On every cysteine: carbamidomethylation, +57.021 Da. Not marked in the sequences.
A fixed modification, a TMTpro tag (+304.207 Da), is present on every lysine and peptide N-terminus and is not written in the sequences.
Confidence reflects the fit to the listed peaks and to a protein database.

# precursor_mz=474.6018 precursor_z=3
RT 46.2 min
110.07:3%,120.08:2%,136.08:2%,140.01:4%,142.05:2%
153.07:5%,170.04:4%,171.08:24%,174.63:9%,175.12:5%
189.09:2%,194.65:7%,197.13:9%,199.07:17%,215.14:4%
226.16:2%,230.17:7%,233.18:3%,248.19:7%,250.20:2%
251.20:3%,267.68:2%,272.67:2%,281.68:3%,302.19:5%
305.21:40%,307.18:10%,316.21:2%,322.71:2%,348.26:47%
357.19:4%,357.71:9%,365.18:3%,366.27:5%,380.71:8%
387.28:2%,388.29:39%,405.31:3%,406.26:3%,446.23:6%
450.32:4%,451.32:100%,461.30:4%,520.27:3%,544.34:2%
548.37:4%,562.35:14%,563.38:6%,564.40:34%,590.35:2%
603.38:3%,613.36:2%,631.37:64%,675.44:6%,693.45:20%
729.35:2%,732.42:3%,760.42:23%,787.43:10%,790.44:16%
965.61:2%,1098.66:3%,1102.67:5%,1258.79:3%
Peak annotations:
y1+ +K 451.32
y1++ 226.16
y2+ +L 564.40
y3+ +E 693.45
b1+ +T 406.26
b3+ +GV 562.35
b4+ +S(ph) 729.35
y3-H2O+ 675.44
b3-H2O+ 544.34
b4-H3PO4+ 631.37
b5-H3PO4+ 760.42
cleaved tag 305.21
Call: TGVS(ph)ELK
Reliability: 0.70
Not ruled out: nothing close

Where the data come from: This sample is of Rattus norvegicus origin. Sample details: material: hippocampus; time: aged (70 weeks old at start); extract: phosphopeptide enrichment; tmt mix: ethanol gavage and water gavage rats; fraction: 5. The digestion used trypsin. Instrument: Q Exactive HF.